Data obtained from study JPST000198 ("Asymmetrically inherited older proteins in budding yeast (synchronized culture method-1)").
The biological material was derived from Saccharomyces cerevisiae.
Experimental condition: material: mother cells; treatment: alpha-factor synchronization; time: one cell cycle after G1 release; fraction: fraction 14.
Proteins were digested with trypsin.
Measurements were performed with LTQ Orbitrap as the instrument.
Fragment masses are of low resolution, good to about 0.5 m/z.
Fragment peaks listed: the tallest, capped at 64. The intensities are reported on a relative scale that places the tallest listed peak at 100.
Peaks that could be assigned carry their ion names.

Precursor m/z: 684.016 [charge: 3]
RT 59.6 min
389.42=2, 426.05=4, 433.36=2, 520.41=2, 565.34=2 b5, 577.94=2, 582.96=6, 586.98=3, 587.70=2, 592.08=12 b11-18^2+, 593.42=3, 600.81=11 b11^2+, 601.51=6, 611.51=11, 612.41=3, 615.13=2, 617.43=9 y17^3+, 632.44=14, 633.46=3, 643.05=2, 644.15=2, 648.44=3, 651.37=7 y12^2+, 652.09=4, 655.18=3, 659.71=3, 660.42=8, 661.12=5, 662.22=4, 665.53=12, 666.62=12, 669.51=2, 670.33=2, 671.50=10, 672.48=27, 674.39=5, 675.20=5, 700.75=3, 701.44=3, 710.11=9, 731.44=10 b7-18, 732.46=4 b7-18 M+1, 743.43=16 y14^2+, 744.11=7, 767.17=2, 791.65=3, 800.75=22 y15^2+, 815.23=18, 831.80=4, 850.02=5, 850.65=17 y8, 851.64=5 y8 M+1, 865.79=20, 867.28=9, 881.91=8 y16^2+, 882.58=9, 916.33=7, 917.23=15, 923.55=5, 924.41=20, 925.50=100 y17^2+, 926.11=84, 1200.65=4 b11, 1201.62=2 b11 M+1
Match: SISYNPSQHSVLVNEANGK[Label:13C(6)] (90%)
Modified residues: a heavy SILAC label on K19
Chemical formula: C81[13C]6H138N26O31
Calculated mass: 2049.0223 Da
Intensity explained: 37%
Bond coverage: 6 of 18
From protein: Coatomer subunit alpha (COP1, P53622)
Location: 375-393
Taxon: Saccharomyces cerevisiae